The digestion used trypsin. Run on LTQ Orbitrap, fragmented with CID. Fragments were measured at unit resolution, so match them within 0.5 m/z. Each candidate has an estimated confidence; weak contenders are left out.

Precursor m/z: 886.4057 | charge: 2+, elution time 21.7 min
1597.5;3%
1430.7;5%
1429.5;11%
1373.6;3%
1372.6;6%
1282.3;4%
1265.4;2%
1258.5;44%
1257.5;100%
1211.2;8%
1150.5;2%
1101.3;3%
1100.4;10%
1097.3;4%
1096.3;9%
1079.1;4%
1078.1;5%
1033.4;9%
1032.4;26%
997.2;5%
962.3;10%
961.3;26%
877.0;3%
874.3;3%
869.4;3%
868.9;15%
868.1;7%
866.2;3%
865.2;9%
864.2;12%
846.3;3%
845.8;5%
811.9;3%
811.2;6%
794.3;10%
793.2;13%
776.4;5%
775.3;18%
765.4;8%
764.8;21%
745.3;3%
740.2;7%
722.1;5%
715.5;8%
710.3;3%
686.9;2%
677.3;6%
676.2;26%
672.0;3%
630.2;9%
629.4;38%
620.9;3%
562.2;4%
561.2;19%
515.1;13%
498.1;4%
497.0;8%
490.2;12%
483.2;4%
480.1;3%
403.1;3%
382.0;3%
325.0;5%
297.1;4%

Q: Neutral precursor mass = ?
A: The neutral mass is 1770.797 Da, from (m/z − 1.00728) × 2.

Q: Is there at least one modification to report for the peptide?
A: None.

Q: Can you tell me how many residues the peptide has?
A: The peptide is 17 residues long.

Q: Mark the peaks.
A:
- 1257.5: y12
- 1258.5: y12 M+1
- 629.4: y12++
- 1032.4: y10
- 961.3: y9
- 676.2: y6
- 764.8: y15++
- 561.2: y5
- 775.3: y7
- 793.2: b8-H2O
- 515.1: b5
- 864.2: b9-H2O
- 490.2: y4
- 1429.5: y14
- 962.3: y9 M+1
- 1096.3: b11
- 1033.4: y10 M+1
- 497.0: b5-H2O
- 715.5: y14++
- 740.2: b7
- 811.2: b8
- 677.3: y6 M+1
- 1372.6: y13
- 997.2: b10
- 722.1: b7-H2O
- 776.4: y7 M+1
- 325.0: b3-H2O
- 1097.3: b11 M+1
- 562.2: y5 M+1
- 403.1: y3
- 382.0: b4-H2O
- 1597.5: b16
- 1373.6: y13 M+1
- 1265.4: b13-NH3
- 686.9: y13++

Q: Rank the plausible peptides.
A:
#1 ENVGDPQAADVDASLDR | 99%